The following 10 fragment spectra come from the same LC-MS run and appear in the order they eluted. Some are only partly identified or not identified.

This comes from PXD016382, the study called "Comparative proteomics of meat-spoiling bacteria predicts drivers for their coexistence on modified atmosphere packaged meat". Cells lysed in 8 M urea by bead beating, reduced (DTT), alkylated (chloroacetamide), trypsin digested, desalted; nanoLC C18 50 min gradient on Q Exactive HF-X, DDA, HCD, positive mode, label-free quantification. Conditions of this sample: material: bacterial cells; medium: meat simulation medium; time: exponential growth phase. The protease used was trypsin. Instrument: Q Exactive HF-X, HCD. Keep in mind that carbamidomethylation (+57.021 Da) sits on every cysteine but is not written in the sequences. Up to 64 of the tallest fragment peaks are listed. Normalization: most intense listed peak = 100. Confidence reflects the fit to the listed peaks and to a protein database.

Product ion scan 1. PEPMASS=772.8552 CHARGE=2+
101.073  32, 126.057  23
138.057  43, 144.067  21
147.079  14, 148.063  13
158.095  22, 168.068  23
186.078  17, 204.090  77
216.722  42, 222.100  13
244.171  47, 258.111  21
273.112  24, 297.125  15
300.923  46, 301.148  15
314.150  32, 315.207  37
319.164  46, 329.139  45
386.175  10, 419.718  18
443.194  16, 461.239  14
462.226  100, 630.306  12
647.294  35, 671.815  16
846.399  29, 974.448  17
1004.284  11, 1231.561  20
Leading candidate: unidentified

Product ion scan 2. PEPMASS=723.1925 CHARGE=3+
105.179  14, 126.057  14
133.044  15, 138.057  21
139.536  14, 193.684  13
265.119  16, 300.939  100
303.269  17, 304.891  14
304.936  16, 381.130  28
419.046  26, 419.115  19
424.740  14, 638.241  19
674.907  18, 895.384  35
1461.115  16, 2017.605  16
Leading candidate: unassigned

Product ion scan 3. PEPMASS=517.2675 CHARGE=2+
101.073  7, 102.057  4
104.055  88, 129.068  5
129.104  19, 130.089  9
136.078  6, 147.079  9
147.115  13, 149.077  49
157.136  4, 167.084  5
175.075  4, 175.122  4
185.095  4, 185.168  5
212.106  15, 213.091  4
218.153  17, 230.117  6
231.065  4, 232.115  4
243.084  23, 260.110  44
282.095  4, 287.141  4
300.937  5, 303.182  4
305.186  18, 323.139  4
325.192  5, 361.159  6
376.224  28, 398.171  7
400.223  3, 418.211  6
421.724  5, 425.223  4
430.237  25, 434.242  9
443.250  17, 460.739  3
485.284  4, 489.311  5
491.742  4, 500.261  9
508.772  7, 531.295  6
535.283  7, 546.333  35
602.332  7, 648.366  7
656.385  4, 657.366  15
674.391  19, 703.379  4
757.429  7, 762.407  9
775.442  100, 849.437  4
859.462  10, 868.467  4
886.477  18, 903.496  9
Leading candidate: unassigned

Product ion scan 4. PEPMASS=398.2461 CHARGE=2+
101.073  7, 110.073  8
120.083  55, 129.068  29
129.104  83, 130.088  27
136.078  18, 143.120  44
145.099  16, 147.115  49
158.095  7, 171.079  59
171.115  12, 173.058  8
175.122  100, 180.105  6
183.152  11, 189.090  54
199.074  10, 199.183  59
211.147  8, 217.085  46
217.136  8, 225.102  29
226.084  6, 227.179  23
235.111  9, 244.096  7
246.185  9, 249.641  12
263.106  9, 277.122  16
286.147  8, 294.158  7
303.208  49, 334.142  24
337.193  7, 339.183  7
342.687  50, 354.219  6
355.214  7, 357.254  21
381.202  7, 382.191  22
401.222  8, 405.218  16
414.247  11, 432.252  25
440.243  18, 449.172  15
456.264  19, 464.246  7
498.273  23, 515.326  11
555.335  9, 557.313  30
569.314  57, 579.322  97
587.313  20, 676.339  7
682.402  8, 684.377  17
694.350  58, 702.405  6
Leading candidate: none found

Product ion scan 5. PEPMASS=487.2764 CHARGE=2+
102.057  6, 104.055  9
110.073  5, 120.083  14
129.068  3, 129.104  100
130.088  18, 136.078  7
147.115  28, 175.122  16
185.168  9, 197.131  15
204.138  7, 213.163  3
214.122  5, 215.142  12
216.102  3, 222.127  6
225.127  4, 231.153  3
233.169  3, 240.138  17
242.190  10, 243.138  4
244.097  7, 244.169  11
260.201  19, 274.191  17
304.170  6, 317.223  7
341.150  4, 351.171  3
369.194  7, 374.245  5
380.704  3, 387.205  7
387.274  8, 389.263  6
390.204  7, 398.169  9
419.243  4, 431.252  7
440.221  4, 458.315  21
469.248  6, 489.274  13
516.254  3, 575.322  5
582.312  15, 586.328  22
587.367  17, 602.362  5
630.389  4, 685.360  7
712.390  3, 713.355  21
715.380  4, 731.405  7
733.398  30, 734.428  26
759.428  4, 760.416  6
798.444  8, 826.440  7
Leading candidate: KENLINDK (toss-up, 60%)
Ion assignments:
102.057  6 E immonium, 104.055  9 unknown
110.073  5 unknown, 120.083  14 unknown
129.068  3 unknown, 129.104  100 y(1)-H2O
130.088  18 y(1)-NH3, 136.078  7 unknown
147.115  28 y(1), 175.122  16 unknown
185.168  9 unknown, 197.131  15 unknown
204.138  7 unknown, 213.163  3 unknown
214.122  5 unknown, 215.142  12 unknown
216.102  3 unknown, 222.127  6 unknown
225.127  4 unknown, 231.153  3 unknown
233.169  3 unknown, 240.138  17 b(2)-H2O
242.190  10 unknown, 243.138  4 b(4)(2+)
244.097  7 unknown, 244.169  11 unknown
260.201  19 unknown, 274.191  17 unknown
304.170  6 unknown, 317.223  7 unknown
341.150  4 unknown, 351.171  3 unknown
369.194  7 unknown, 374.245  5 unknown
380.704  3 unknown, 387.205  7 unknown
387.274  8 unknown, 389.263  6 unknown
390.204  7 unknown, 398.169  9 unknown
419.243  4 unknown, 431.252  7 unknown
440.221  4 unknown, 458.315  21 unknown
469.248  6 unknown, 489.274  13 y(4)
516.254  3 unknown, 575.322  5 unknown
582.312  15 unknown, 586.328  22 unknown
587.367  17 unknown, 602.362  5 y(5)
630.389  4 unknown, 685.360  7 unknown
712.390  3 b(6), 713.355  21 unknown
715.380  4 unknown, 731.405  7 unknown
733.398  30 unknown, 734.428  26 unknown
759.428  4 unknown, 760.416  6 unknown
798.444  8 unknown, 826.440  7 unknown

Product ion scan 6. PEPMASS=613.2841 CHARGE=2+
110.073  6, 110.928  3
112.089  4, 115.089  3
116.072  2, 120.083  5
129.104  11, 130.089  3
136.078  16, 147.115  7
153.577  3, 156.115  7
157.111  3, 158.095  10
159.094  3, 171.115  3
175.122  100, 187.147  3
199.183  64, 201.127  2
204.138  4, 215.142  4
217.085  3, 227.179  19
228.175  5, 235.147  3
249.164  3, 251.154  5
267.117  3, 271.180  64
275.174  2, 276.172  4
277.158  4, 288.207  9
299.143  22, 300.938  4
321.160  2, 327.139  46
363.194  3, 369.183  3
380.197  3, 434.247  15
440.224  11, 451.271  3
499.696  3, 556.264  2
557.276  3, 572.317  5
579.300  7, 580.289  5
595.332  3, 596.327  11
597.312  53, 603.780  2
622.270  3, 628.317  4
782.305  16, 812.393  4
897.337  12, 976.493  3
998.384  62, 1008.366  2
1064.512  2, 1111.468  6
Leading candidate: not identified

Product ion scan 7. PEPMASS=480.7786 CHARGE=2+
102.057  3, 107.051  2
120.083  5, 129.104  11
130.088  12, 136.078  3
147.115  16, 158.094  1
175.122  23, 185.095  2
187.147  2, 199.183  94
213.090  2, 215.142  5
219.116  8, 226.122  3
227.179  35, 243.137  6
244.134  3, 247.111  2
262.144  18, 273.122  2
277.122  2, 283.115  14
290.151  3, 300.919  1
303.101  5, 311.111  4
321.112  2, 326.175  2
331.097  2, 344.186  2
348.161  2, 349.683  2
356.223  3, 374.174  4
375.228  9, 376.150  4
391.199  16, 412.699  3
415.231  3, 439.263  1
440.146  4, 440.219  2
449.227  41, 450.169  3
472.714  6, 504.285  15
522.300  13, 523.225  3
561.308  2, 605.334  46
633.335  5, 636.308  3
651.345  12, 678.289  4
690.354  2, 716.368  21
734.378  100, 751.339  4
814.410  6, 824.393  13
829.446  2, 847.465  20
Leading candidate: LLETLTDR (near certain, 99%)
Mass error: +14.4 ppm
Ion assignments:
102.057  3 E immonium, 107.051  2 unknown
120.083  5 unknown, 129.104  11 unknown
130.088  12 unknown, 136.078  3 unknown
147.115  16 unknown, 158.094  1 y(1)-NH3
175.122  23 y(1), 185.095  2 unknown
187.147  2 internal TL-CO, 199.183  94 a(2)
213.090  2 unknown, 215.142  5 internal TL
219.116  8 unknown, 226.122  3 unknown
227.179  35 b(2), 243.137  6 internal LE
244.134  3 y(4)-NH3(2+), 247.111  2 unknown
262.144  18 unknown, 273.122  2 y(2)-NH3
277.122  2 unknown, 283.115  14 unknown
290.151  3 y(2), 300.919  1 unknown
303.101  5 unknown, 311.111  4 unknown
321.112  2 unknown, 326.175  2 internal LET-H2O
331.097  2 unknown, 344.186  2 internal LET
348.161  2 unknown, 349.683  2 unknown
356.223  3 b(3), 374.174  4 y(3)-NH3
375.228  9 unknown, 376.150  4 unknown
391.199  16 y(3), 412.699  3 unknown
415.231  3 y(7)-H2O(2+), 439.263  1 b(4)-H2O
440.146  4 unknown, 440.219  2 unknown
449.227  41 unknown, 450.169  3 unknown
472.714  6 unknown, 504.285  15 y(4)
522.300  13 unknown, 523.225  3 unknown
561.308  2 unknown, 605.334  46 y(5)
633.335  5 unknown, 636.308  3 unknown
651.345  12 unknown, 678.289  4 unknown
690.354  2 unknown, 716.368  21 y(6)-H2O
734.378  100 y(6), 751.339  4 unknown
814.410  6 unknown, 824.393  13 unknown
829.446  2 y(7)-H2O, 847.465  20 y(7)
Apparently also in the isolation window: M[+15.9949]YEFLDK/2 at m/z 481.23, with y(1) 147.115, y(2) 262.144, b(2) 311.111, y(3) 375.228, y(4) 522.300, y(5) 651.345, y(6) 814.410

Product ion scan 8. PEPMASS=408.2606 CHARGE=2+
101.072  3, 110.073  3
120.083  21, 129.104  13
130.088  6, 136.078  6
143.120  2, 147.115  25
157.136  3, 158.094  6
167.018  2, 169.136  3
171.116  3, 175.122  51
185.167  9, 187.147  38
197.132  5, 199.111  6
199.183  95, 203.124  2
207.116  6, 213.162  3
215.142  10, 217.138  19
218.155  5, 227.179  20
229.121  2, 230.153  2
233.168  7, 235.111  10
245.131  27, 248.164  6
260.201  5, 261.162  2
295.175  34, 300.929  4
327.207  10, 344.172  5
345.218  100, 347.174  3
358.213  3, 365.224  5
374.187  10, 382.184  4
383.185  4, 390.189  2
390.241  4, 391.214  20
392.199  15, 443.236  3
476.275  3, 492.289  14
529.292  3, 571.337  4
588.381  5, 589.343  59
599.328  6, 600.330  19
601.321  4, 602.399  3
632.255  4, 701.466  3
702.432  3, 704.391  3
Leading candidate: LLPFPTK (near certain, 98%)
Mass error: +13.9 ppm
Ion assignments:
101.072  3 unknown, 110.073  3 unknown
120.083  21 F immonium, 129.104  13 y(1)-H2O
130.088  6 y(1)-NH3, 136.078  6 unknown
143.120  2 unknown, 147.115  25 y(1)
157.136  3 unknown, 158.094  6 unknown
167.018  2 unknown, 169.136  3 unknown
171.116  3 internal PT-CO, 175.122  51 unknown
185.167  9 unknown, 187.147  38 unknown
197.132  5 unknown, 199.111  6 internal PT
199.183  95 a(2), 203.124  2 unknown
207.116  6 unknown, 213.162  3 unknown
215.142  10 unknown, 217.138  19 internal PF-CO
218.155  5 unknown, 227.179  20 b(2)
229.121  2 unknown, 230.153  2 y(2)-H2O
233.168  7 unknown, 235.111  10 unknown
245.131  27 internal PF, 248.164  6 y(2)
260.201  5 unknown, 261.162  2 unknown
295.175  34 y(5)(2+), 300.929  4 unknown
327.207  10 y(3)-H2O, 344.172  5 unknown
345.218  100 y(3), 347.174  3 unknown
358.213  3 unknown, 365.224  5 unknown
374.187  10 unknown, 382.184  4 unknown
383.185  4 unknown, 390.189  2 unknown
390.241  4 unknown, 391.214  20 unknown
392.199  15 unknown, 443.236  3 internal PFPT
476.275  3 unknown, 492.289  14 y(4)
529.292  3 unknown, 571.337  4 y(5)-H2O
588.381  5 unknown, 589.343  59 y(5)
599.328  6 unknown, 600.330  19 unknown
601.321  4 unknown, 602.399  3 unknown
632.255  4 unknown, 701.466  3 unknown
702.432  3 y(6), 704.391  3 unknown

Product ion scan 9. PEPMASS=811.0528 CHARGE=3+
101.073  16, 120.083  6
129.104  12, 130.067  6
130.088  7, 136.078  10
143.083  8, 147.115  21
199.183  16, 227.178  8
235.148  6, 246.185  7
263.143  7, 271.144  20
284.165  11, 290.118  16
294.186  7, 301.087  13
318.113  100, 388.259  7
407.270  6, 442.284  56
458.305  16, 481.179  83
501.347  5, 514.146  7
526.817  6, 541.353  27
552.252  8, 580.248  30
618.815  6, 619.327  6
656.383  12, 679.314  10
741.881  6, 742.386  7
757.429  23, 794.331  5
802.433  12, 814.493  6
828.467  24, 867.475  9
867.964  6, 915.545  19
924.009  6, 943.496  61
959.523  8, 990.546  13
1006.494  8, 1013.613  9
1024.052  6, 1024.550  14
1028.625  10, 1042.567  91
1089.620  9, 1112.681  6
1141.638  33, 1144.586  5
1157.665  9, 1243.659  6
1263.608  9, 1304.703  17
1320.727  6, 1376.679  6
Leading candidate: no confident match

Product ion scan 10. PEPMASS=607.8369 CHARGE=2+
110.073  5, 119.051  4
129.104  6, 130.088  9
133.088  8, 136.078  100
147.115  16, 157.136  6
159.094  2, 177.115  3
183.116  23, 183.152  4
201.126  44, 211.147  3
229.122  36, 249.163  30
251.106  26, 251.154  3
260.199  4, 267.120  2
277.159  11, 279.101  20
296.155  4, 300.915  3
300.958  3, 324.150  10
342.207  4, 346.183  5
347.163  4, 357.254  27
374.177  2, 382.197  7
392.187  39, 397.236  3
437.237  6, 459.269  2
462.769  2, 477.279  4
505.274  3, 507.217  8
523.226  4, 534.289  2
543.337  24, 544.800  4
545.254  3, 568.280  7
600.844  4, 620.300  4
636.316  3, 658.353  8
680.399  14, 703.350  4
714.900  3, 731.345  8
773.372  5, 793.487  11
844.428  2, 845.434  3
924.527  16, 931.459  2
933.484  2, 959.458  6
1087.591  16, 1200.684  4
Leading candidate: no confident match